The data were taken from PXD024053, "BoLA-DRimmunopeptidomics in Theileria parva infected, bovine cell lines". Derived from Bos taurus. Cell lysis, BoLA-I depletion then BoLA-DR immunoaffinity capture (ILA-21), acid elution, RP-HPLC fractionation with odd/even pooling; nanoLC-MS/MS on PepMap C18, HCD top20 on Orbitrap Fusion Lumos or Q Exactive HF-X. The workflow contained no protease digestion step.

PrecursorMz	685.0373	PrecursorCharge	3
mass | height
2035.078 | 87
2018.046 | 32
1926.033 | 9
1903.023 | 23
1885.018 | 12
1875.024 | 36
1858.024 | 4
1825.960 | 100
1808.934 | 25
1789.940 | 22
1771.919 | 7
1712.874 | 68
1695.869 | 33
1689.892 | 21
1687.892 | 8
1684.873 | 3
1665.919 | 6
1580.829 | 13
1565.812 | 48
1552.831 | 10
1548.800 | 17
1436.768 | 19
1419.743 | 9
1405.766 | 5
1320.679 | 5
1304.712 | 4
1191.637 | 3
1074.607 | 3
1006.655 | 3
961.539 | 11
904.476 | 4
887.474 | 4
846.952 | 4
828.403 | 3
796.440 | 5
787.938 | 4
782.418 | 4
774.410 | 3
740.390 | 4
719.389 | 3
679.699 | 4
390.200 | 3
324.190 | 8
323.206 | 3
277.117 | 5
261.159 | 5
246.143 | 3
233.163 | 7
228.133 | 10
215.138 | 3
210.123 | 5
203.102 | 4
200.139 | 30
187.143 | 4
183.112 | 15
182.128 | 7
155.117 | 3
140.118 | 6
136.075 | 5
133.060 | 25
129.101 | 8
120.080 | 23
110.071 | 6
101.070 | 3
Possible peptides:
#1 QVLFETEISRKLFDTLN (confidence 0.90)
Mods: none | Molecular formula: C93H149N23O29 | Calculated monoisotopic mass: 2052.0892 Da | Precursor mass error: +0.4 ppm | Share of listed intensity explained: 61% | Backbone bonds with an ion: 7 of 16 | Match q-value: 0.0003 | From protein: Heat shock 70 kDa protein 13 (HSPA13, Q2TBX4) | Order taken from the database: Q1-V2, T6-F13, D14-T15
What each peak is: a1 (101.070), Imm-F (120.080), y1 (133.060), int TL-CO (187.143), a2 (200.139), b2-H2O (210.123), int TL (215.138), b2 (228.133), int LF-CO (233.163), y2 (246.143), int LF (261.159), int FE (277.117), b3-H2O (323.206), b3-NH3 (324.190), int LFE (390.200), y13-H2O++ (774.410), b13-NH3++ (787.938), b13++ (796.440), b15++ (904.476), y12-NH3 (1419.743), y12 (1436.768), y13-NH3 (1548.800), y13 (1565.812), b14-NH3 (1689.892), y14-NH3 (1695.869), y14 (1712.874), b15-H2O (1789.940), y15-NH3 (1808.934), y15 (1825.960), b16-H2O (1903.023)